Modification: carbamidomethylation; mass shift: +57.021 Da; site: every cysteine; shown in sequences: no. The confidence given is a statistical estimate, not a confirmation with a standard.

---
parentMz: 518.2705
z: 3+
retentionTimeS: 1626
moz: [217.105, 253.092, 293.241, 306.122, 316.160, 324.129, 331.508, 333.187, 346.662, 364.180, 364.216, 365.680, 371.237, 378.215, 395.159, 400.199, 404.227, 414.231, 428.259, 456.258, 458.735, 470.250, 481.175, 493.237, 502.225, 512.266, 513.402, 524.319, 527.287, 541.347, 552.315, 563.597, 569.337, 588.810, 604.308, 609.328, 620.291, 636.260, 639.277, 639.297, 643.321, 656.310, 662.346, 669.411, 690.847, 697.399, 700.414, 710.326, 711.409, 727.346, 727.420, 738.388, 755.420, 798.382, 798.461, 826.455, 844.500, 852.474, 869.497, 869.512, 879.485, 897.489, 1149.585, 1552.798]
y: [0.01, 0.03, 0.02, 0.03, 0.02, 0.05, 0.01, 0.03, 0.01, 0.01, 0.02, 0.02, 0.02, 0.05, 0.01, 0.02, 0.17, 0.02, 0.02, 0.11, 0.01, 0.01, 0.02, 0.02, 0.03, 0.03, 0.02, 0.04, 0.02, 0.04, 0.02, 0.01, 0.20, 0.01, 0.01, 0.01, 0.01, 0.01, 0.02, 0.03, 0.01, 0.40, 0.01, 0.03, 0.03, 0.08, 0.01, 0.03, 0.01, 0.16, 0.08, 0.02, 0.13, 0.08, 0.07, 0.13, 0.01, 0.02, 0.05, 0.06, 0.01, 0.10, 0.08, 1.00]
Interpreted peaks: 253.092 (internal HD); 316.160 (y3-NH3+); 324.129 (internal AHD); 333.187 (y3+); 364.180 (y7++); 378.215 (b6++); 404.227 (y4+); 428.259 (a4+); 456.258 (b4+); 502.225 (y5-NH3+); 512.266 (p-H2O+++); 541.347 (a5+); 552.315 (b5-NH3+); 569.337 (b5+); 639.277 (y6-NH3+); 656.310 (y6+); 710.326 (y7-NH3+); 727.346 (y7+); 727.420 (a6+); 738.388 (b6-NH3+); 755.420 (b6+); 798.382 (y8+); 798.461 (a7+); 826.455 (b7+); 869.497 (a8+); 879.485 (b8-H2O+); 897.489 (b8+); 1149.585 (b10+); 1552.798 (p+)
Interpretation: RIGELWAAHDATGR, almost certain
Mods: none | Elemental formula: C67H105N23O20 | Monoisotopic mass: 1551.7906 Da | Mass error: -0.6 ppm | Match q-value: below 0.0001 | Source protein: Chromosomal replication initiator protein DnaA (dnaA, B8GWW5) | Position in protein: 80-93

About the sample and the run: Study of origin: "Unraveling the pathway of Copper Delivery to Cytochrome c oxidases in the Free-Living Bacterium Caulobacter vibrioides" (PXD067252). The sample comes from Caulobacter vibrioides NA1000. The study examines how Caulobacter vibrioides delivers copper to its aa3-type and cbb3-type cytochrome c oxidases, including the roles of the FixI ATPase, the PccA chaperone, CtaG and the outer membrane receptor TccA. Label-free proteomics compared whole-cell proteomes of wild type and Cu-trafficking or oxidase mutants, and of cells grown aerobically or microaerobically in PYE medium. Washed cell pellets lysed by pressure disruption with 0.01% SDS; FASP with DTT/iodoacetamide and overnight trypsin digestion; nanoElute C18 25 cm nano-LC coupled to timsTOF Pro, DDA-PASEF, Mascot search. The sample: strain: NA1000; material: whole cells. The peptides come from proteins digested with trypsin. The instrument used was timsTOF Pro.